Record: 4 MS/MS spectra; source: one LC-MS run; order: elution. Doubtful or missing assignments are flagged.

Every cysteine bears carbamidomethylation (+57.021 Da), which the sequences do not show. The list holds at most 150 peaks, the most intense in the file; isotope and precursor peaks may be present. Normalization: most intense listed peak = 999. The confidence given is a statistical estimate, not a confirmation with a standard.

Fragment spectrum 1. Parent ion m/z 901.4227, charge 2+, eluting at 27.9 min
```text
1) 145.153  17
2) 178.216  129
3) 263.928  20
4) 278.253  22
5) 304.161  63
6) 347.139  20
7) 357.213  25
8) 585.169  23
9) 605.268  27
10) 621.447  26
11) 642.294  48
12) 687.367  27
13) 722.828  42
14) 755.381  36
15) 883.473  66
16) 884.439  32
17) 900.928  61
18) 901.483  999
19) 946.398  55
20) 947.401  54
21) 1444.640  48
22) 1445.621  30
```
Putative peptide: no peptide assigned

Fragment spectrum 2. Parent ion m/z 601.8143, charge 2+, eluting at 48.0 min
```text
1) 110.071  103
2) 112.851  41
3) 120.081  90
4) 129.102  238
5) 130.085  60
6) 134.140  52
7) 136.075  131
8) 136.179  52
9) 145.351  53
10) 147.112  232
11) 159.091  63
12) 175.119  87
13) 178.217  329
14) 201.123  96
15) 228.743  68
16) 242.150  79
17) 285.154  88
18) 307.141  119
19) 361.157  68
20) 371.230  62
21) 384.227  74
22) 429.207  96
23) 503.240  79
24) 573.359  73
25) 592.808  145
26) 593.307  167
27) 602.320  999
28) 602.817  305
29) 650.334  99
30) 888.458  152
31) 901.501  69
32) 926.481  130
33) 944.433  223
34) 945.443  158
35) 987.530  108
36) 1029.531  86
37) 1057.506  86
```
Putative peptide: not identified

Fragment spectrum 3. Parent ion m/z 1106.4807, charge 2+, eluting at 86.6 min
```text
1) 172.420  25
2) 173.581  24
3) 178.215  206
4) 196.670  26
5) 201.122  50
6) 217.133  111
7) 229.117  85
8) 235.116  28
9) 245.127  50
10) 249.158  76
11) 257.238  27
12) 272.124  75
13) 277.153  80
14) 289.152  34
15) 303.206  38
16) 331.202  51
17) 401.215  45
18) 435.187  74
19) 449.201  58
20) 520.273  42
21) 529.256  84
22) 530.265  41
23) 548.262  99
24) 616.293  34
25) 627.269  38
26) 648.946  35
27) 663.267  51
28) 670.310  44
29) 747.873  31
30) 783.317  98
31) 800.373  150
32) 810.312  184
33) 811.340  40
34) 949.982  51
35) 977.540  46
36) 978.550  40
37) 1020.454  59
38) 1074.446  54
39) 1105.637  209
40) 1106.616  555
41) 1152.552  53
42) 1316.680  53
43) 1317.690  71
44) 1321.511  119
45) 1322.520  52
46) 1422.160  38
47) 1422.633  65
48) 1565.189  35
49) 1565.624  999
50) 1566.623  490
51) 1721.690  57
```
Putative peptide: no confident match

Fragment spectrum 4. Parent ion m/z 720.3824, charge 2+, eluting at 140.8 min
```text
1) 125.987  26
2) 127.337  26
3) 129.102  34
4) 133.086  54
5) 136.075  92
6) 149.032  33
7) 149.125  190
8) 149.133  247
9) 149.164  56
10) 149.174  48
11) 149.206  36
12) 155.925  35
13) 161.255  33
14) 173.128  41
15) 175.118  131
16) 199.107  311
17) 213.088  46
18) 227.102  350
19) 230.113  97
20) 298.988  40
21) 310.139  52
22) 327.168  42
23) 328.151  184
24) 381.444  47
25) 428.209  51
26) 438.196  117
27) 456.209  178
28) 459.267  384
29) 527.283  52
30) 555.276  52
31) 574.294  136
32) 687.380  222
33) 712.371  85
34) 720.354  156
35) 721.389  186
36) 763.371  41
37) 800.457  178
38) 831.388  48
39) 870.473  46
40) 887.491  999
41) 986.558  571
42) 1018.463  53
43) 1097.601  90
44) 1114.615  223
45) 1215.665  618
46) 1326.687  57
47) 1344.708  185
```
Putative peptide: EPTQPSDARGLIR
Posterior probability: 0.40
Peak identities:
y8 887.491
b2 227.102
a2 199.107
b3 328.151
y7 800.457
b4 456.209
y1 175.118
b4-H2O 438.196
b3-H2O 310.139
a4 428.209
y8-NH3 870.473
internal-PTQ 327.168

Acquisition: Sample: Homo sapiens. Conditions of this sample: material: retinal pigment epithelium, organelle-enriched fraction; clinical group: early AMD (Minnesota Grading System stage 2). Proteins were digested with trypsin. Instrument | Orbitrap Fusion Lumos.